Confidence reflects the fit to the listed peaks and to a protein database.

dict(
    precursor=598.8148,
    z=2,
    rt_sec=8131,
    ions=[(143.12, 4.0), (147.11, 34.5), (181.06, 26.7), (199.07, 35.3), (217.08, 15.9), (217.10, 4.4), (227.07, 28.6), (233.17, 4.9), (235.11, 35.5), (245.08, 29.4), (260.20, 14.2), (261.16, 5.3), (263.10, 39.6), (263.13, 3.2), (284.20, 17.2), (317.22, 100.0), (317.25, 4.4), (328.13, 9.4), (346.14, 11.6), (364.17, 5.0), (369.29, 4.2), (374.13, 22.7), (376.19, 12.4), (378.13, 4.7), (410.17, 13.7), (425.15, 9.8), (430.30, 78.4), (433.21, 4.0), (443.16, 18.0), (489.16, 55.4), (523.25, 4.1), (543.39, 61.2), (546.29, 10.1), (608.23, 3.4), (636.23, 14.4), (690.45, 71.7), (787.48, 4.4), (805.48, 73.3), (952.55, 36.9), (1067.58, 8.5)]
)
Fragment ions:
147.11  y1
217.08  a2
227.07  b2-H2O
233.17  int FL-CO
235.11  int DF-CO
245.08  b2
260.20  y2
261.16  int FL
263.10  int DF
284.20  int LLG
317.22  y3
374.13  b3-H2O
376.19  int DFL
378.13  int DFD
410.17  int FDF
430.30  y4
489.16  b4-H2O
543.39  y5
636.23  b5-H2O
690.45  y6
787.48  y7-H2O
805.48  y7
952.55  y8
1067.58  y9
Peptide: EDFDFLLGLK
Probability correct: 0.99
Not ruled out: none close
Calculated mass: 1195.6125 Da
Precursor mass error: +2.1 ppm
Intensity explained: 83%
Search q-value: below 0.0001
Protein: Uncharacterized protein (B9G79_10575, A0A1Z3N978)
Protein positions: 1321-1330
Species: Bdellovibrio bacteriovorus
Precursor neutral mass: 1195.615 Da
Order not shown by the fragments: none

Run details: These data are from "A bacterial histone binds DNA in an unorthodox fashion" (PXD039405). The sample: organism: Bdellovibrio bacteriovorus; material: cells; extract: whole cell extract; method: Q Exactive, HCD, 120 min gradient. The protein sample was treated with trypsin for digestion. Acquired with HCD fragmentation.